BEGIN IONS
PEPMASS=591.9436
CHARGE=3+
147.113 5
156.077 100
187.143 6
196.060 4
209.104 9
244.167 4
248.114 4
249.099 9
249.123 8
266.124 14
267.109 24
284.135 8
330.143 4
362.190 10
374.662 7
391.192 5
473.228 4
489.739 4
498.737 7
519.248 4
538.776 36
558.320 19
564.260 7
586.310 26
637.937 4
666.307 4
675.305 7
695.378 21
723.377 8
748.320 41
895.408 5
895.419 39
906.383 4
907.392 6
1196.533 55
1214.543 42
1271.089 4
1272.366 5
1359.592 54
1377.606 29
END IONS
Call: RVGC(+57.02)LHGN(+0.98)TMSYIQH
How sure: probable, 90%
Modified residues: carbamidomethylation on C4 and deamidation on N8; Formula: C74H116N24O23S2; Precursor mass error: +0.2 ppm; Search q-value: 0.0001; Species: Caenorhabditis elegans; Precursor neutral mass: 1772.809 Da
Peaks accounted for: y1+ = 156.077, b11-H2O+ = 1196.533, b12-H2O+ = 1359.592, b11+ = 1214.543, b8+ = 895.419, b12+ = 1377.606, b5+ = 586.310, y2-NH3+ = 267.109, a6+ = 695.378, a5+ = 558.320, y2-H2O+ = 266.124, b6++ = 362.190, y2+ = 284.135, b6+ = 723.377, b9++ = 498.737, b10++ = 564.260, b4+ = 473.228, b9-H2O++ = 489.739

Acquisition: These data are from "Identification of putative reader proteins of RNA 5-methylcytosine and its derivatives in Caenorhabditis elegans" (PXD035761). Sample: Caenorhabditis elegans. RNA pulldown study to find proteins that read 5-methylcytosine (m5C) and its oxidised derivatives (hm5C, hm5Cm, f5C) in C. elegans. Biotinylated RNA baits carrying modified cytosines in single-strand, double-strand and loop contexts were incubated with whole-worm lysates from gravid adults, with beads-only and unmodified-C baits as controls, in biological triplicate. Conditions of this sample: material: whole worm lysate, RNA bait pulldown; time: gravid adult; medium: NGM plates with E. coli HB101. Digestion of the proteins employed trypsin. Tandem mass spectra were obtained on Q Exactive. Multiply charged fragments may be listed at their singly charged m/z, since the data were charge-deconvoluted.